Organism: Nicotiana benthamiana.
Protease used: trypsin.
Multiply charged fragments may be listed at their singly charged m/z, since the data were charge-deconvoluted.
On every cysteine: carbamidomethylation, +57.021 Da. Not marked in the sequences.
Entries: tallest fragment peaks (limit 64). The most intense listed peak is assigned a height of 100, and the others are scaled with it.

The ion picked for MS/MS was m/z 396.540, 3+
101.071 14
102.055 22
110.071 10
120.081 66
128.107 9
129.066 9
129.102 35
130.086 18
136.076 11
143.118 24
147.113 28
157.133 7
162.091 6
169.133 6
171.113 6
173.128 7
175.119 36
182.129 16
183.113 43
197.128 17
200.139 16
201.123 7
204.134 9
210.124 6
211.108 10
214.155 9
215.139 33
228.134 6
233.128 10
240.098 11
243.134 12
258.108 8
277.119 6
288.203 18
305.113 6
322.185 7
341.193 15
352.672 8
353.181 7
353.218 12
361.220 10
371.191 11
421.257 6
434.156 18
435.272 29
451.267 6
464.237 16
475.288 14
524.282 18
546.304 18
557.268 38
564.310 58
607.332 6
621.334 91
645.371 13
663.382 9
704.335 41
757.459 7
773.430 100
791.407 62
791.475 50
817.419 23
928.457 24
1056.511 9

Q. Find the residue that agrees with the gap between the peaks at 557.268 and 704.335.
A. Gap 147.067: phenylalanine (F), residue mass 147.068.

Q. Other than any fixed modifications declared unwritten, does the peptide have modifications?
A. No modification to report.

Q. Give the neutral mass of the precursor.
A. 1186.598 Da, found by subtracting 1.00728 from the m/z and multiplying the difference by 3.

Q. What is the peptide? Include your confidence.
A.
* LEQLFSEHGK (near certain)

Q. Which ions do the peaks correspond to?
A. 101.071 Q immonium, 102.055 E immonium, 110.071 H immonium, 120.081 F immonium, 129.102 y_1-H2O, 130.086 y_1-NH3, 147.113 y_1, 204.134 y_2, 215.139 a_2, 243.134 b_2, 341.193 y_3, 352.672 y_6++, 353.181 b_3-H2O, 371.191 b_3, 464.237 y_8-H2O++, 557.268 y_5, 704.335 y_6, 817.419 y_7, 928.457 y_8-NH3, 1056.511 y_9-H2O

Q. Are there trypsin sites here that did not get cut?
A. Count: 0.

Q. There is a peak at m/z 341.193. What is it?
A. You are looking at y_3 at m/z 341.193, which corresponds to the last 3 residues (HGK), charge 1+.